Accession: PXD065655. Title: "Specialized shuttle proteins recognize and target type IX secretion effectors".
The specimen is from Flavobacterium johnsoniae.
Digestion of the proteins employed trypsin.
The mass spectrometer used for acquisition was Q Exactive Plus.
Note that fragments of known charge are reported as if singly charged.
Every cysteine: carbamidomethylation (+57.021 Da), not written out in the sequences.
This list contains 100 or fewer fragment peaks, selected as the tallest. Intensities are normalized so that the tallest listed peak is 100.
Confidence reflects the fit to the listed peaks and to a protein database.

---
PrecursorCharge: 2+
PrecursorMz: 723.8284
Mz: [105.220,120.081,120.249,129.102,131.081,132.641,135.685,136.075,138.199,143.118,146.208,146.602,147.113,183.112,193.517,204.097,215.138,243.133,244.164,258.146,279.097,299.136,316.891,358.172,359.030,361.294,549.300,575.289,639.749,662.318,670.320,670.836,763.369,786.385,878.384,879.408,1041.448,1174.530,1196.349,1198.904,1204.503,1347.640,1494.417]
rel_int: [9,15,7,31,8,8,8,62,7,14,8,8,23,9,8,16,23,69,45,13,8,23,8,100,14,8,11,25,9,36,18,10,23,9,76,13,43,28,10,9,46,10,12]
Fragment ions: 136.075 -> immonium Y, 215.138 -> a2, 243.133 -> b2, 279.097 -> int YD, 575.289 -> y6, 662.318 -> y7, 763.369 -> y8, 878.384 -> y9, 1041.448 -> y10, 1204.503 -> y11
Sequence: LEYYDTSGGTNAR (prob. 0.99)
Modified residues: none
Molecular formula: C61H91N17O24
Precursor mass error: -0.0 ppm
Share of listed intensity explained: 44%
Cleavages seen: 6 of 12
Source protein: DUF6850 domain-containing protein (SAMN05444388_10945, A0A1M5RX55)